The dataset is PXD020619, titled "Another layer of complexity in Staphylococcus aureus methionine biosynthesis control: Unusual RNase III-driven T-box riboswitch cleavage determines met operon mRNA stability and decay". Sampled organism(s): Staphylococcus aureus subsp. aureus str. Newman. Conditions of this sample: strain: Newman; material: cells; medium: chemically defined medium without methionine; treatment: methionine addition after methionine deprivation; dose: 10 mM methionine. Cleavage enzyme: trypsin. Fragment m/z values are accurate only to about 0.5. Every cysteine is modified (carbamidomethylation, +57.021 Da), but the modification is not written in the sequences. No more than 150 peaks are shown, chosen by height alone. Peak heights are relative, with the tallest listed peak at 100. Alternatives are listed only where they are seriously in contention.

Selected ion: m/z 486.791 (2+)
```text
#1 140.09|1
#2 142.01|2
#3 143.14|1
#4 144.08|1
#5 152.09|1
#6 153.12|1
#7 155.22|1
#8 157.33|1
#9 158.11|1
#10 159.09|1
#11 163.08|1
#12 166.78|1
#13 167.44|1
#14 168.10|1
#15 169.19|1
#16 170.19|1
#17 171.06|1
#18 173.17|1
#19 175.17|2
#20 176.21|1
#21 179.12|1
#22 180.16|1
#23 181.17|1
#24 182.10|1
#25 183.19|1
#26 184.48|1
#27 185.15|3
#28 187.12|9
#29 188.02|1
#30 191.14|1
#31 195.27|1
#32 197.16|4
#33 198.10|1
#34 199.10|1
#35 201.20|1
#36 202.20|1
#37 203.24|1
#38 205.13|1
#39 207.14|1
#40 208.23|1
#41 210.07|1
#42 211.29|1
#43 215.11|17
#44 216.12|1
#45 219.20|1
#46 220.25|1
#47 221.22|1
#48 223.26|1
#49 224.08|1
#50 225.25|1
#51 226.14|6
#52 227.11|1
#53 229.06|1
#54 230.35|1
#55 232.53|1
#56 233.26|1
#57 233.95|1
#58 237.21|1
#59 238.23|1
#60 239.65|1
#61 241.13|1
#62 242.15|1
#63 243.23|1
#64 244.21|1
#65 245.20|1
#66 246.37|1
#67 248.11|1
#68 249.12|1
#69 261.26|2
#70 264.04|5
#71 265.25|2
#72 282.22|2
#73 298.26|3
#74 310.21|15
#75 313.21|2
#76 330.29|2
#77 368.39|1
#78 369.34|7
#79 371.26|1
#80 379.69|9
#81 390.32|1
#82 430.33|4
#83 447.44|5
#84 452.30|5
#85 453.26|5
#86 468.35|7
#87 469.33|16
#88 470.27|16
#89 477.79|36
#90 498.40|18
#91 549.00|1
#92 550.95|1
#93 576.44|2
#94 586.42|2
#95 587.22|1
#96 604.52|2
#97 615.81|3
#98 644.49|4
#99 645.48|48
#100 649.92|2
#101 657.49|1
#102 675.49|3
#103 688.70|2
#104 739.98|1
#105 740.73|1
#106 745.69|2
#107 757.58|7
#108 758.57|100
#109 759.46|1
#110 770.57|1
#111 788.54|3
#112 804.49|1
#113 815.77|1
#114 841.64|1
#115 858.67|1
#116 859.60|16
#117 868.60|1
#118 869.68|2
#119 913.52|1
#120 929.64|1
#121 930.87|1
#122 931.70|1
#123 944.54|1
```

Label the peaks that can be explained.
185.15 → y1 +R[+10.0083]
298.26 → y2 +L
369.34 → y3 +A
498.40 → y4 +E
645.48 → y5 +F
758.57 → y6 +L
379.69 → y6²⁺
859.60 → y7 +T
430.33 → y7²⁺
215.11 → b2 +IT
604.52 → b5 +LFE
675.49 → b6 +A
788.54 → b7 +L
197.16 → b2-H2O
310.21 → b3-H2O
586.42 → b5-H2O
187.12 → a2
447.44 → a4
477.79 → prec-H2O²⁺
759.46 → y6 iso1

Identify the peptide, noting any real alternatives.
ITLFEALR[+10.0083]
How sure: very strong, 99%
Next best: none